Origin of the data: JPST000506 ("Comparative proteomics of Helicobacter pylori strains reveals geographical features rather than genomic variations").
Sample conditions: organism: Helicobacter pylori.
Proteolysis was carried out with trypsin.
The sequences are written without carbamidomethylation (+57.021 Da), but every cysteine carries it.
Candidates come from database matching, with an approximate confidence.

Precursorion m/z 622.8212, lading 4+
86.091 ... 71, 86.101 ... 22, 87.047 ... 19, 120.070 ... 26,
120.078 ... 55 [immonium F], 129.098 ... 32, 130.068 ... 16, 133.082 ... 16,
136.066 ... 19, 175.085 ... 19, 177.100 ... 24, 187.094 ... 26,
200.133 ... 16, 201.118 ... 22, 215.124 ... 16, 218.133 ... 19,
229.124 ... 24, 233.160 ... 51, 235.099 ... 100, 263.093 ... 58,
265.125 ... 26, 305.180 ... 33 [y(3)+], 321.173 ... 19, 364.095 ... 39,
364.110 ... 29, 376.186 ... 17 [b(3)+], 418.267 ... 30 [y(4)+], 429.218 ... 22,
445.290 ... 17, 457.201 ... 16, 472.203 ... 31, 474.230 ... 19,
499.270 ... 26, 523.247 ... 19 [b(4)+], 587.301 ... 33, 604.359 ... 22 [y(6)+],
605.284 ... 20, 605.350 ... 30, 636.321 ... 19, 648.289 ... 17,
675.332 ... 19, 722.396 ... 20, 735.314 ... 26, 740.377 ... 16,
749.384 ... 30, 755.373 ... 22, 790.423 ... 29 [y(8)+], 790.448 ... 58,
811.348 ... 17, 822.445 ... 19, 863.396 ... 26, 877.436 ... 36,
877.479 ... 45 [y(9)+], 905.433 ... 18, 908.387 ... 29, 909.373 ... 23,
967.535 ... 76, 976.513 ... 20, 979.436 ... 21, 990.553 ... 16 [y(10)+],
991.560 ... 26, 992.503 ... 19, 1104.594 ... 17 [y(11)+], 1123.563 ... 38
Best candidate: DFIFLKPQTYMNLSGESVLSAK
Conf.: 0.90
Mods: none
Share of listed intensity explained: 16%
Backbone bonds with an ion: 9 of 21
Species: Helicobacter pylori
Order taken from the database: D1-I3, L5-M11, G15-E16, S17-V18, S20-K22